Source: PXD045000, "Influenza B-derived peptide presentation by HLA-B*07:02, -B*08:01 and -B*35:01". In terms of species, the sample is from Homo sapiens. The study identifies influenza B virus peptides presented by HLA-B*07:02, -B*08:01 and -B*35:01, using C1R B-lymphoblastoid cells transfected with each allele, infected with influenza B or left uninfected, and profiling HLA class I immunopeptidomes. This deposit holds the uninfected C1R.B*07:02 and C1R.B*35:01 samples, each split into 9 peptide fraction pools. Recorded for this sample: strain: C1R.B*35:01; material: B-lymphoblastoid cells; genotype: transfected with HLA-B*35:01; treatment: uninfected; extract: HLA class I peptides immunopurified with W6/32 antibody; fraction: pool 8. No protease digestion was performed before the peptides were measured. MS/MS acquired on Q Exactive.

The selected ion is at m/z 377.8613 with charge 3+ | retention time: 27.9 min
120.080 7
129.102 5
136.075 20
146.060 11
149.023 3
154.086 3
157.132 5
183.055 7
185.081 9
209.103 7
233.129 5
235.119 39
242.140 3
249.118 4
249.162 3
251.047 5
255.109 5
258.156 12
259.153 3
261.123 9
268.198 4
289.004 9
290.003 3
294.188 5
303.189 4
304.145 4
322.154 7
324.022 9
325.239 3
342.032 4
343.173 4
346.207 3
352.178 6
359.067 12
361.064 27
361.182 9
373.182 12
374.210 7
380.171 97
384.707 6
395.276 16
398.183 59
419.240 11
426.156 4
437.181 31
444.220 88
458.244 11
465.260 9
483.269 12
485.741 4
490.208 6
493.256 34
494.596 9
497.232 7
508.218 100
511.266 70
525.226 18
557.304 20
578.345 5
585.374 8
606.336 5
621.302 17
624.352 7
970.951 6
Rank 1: HPYILADRM[Oxidation] (confident)
Chemical formula: C50H78N14O14S; Calculated mass: 1130.5543 Da; Backbone bonds with an ion: 6 of 8; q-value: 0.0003; From protein: Ribosome biogenesis protein BMS1 homolog (BMS1, Q14692); Protein positions: 253-261; Species: Homo sapiens; Neutral mass: 1130.562 Da
Interpreted peaks:
- y4, 508.218
- b3-H2O, 380.171
- y4-CH4SO, 444.220
- b4, 511.266
- b3, 398.183
- b2, 235.119
- b4-H2O, 493.256
- y3, 437.181
- y5-CH4SO, 557.304
- immonium Y, 136.075
- y5, 621.302
- y3-CH4SO, 373.182
- y2-CH4SO, 258.156
- a4, 483.269
- PY internal, 261.123
- b5, 624.352
- PYI internal, 374.210
- y2, 322.154
- y4-H2O, 490.208
- PY-CO internal, 233.129
- b5-H2O, 606.336
- y2-H2O, 304.145
- ADR internal, 343.173